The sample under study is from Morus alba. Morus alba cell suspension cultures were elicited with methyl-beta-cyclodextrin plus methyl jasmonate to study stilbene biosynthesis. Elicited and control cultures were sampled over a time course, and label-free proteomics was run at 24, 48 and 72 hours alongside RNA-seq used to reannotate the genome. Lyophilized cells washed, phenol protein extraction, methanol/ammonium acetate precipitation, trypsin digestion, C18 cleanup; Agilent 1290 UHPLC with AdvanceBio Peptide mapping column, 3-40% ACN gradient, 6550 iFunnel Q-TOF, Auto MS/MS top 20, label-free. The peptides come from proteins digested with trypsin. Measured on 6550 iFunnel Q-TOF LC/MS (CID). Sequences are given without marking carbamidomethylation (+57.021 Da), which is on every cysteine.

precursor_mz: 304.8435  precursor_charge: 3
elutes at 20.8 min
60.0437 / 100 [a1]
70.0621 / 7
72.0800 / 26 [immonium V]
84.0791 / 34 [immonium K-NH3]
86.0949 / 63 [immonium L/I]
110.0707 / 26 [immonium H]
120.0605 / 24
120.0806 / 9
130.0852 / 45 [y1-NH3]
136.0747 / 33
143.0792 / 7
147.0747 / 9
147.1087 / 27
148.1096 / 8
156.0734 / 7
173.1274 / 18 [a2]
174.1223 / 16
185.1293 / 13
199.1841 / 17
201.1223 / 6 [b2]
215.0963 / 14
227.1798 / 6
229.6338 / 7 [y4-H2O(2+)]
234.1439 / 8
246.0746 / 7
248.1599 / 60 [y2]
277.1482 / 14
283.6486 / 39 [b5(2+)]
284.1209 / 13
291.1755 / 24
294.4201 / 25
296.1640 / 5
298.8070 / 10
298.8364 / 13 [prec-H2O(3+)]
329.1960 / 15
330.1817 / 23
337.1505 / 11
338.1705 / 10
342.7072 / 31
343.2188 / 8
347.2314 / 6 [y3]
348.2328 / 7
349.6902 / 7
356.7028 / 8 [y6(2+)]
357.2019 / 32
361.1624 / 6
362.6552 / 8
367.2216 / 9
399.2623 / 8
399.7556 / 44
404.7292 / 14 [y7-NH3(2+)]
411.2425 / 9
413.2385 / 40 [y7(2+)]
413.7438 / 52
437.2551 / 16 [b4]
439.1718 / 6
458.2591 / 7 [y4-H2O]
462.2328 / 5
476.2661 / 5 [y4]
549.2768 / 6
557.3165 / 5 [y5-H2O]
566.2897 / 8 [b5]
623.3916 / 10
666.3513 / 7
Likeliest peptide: SLHVEVTK (fairly confident)
Calculated monoisotopic mass: 911.5076 Da | Matched intensity: 47%